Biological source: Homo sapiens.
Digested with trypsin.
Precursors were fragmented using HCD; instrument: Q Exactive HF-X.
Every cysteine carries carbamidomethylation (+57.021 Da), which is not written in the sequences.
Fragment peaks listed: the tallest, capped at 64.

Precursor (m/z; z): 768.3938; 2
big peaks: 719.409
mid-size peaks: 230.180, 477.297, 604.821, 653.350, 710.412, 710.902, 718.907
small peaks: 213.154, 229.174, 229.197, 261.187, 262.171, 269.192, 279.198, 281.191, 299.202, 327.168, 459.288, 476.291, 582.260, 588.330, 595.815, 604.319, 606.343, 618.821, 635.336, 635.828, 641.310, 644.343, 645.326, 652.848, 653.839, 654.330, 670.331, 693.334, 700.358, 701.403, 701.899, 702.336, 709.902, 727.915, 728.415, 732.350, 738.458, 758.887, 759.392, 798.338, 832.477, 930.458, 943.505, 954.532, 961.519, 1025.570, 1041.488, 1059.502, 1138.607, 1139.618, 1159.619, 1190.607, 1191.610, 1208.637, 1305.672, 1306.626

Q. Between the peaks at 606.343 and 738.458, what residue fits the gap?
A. The distance between the peaks is 132.115, which fits the residue mass of lysine (K) with a SILAC label, 132.120.

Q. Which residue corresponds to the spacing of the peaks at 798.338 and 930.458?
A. The observed gap, 132.120, agrees with the residue mass of lysine (K) with a SILAC label, 132.120.

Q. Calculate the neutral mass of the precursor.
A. Neutral mass = 2 × (m/z − 1.00728) = 1534.773 Da.

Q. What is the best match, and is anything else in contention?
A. K(+4)PS(ph)NASEK(+4)EPTQK(+4), fairly high

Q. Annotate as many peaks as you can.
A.
279.198	y(2)
477.297	y(4)
606.343	y(5)
738.458	y(6)
954.532	y(8)
1025.570	y(9)
1139.618	y(10)
1306.626	y(11)
702.336	y(12)^2+
230.180	b(2)
582.260	b(5)
798.338	b(7)
930.458	b(8)
1059.502	b(9)
693.334	b(12)^2+
261.187	y(2)-H2O
262.171	y(2)-NH3
459.288	y(4)-H2O
588.330	y(5)-H2O
1208.637	y(11)-H3PO4
604.821	y(11)-H3PO4^2+
653.350	y(12)-H3PO4^2+
213.154	b(2)-NH3
299.202	b(3)-H3PO4
700.358	b(7)-H3PO4
832.477	b(8)-H3PO4
961.519	b(9)-H3PO4
1041.488	b(9)-H2O
1159.619	b(11)-H3PO4
644.343	b(12)-H3PO4^2+
719.409	precursor-H3PO4^2+
759.392	precursor-H2O^2+
327.168	PTQ internal

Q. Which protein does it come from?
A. SAM and SH3 domain-containing protein 3 (SASH3, O75995), residues 5 to 17.

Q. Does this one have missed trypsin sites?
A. None.

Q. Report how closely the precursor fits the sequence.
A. Error in ppm: -3.3 (calculated m/z 768.3964).

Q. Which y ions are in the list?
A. y2, y4, y5, y6, y8, y9, y10, y11 and y12.